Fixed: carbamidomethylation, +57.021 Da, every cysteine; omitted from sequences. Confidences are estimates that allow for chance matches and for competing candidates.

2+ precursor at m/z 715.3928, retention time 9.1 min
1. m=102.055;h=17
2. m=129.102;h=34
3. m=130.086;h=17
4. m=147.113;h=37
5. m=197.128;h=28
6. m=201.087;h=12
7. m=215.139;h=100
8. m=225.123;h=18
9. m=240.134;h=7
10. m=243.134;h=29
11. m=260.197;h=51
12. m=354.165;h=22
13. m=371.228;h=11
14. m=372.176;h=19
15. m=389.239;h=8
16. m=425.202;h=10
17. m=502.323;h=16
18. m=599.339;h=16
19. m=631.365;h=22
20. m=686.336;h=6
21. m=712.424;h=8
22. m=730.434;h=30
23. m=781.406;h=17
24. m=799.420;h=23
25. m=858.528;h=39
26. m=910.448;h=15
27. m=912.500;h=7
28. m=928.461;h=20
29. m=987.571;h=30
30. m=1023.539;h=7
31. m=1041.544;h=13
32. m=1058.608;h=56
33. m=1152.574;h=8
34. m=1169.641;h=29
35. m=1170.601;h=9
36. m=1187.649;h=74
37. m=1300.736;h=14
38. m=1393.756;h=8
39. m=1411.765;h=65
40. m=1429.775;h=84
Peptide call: EIEAEKVELELK 99%
Calculated monoisotopic mass: 1428.7712 Da
Matched intensity: 86%
Order taken from the database: none
Fragment annotation: 102.055 [a1], 129.102 [y1-H2O], 130.086 [y1-NH3], 147.113 [y1], 201.087 [internal-EA], 215.139 [a2], 225.123 [b2-H2O], 243.134 [b2], 260.197 [y2], 354.165 [b3-H2O], 371.228 [y3-H2O], 372.176 [b3], 389.239 [y3], 425.202 [b4-H2O], 502.323 [y4], 631.365 [y5], 712.424 [y6-H2O], 730.434 [y6], 781.406 [b7-H2O], 799.420 [b7], 858.528 [y7], 910.448 [b8-H2O], 928.461 [b8], 987.571 [y8], 1023.539 [b9-H2O], 1041.544 [b9], 1058.608 [y9], 1152.574 [b10-H2O], 1169.641 [y10-H2O], 1187.649 [y10], 1300.736 [y11], 1429.775 [p]

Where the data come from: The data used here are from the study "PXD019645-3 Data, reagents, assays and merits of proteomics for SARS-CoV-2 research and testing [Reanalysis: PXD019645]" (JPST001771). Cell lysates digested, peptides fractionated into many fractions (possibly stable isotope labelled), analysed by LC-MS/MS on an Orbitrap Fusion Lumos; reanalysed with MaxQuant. Sample conditions: material: cells. Cleavage enzyme: trypsin. The measurements were made on Orbitrap Fusion Lumos.